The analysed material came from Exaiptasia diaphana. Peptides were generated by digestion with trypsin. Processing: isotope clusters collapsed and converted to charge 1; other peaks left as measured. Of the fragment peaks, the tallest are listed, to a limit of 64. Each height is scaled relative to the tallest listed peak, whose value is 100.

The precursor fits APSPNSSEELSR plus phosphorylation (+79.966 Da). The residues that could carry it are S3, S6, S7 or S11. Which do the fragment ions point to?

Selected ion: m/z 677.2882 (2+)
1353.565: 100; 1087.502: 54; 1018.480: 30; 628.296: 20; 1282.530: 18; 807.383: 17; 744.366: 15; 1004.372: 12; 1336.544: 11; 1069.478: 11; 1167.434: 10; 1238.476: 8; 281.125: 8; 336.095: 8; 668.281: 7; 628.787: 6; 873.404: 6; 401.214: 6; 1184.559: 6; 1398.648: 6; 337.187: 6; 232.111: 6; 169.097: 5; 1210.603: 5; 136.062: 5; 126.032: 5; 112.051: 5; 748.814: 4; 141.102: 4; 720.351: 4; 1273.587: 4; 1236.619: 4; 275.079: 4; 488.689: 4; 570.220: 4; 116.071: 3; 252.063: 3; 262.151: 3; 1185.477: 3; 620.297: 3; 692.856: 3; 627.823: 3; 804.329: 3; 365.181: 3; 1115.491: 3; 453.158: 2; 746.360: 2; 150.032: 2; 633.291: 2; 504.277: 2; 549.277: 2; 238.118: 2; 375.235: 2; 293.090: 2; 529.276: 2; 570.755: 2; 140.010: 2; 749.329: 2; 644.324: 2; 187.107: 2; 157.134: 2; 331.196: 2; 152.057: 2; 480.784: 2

S3 accounts for b3 at 336.095, y7 at 807.383 and y9 at 1018.480, which S6 cannot do. Agreement with b3 at 336.095, y7 at 807.383 and y9 at 1018.480 is found for S3 but not for S7. b3 at 336.095, y7 at 807.383 and y9 at 1018.480 can be explained by S3 but not by S11. APS(ph)PNSSEELSR, with S3 as the site.

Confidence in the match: secure
Ion assignments: 141.102 (a2) | 169.097 (b2) | 238.118 (b3-H3PO4) | 262.151 (y2) | 336.095 (b3) | 375.235 (y3) | 504.277 (y4) | 628.296 (p-H3PO4++) | 668.281 (p-H2O++) | 720.351 (y6) | 807.383 (y7) | 1018.480 (y9) | 1087.502 (y10-H3PO4) | 1184.559 (y11-H3PO4) | 1185.477 (y10) | 1282.530 (y11) | 1353.565 (p)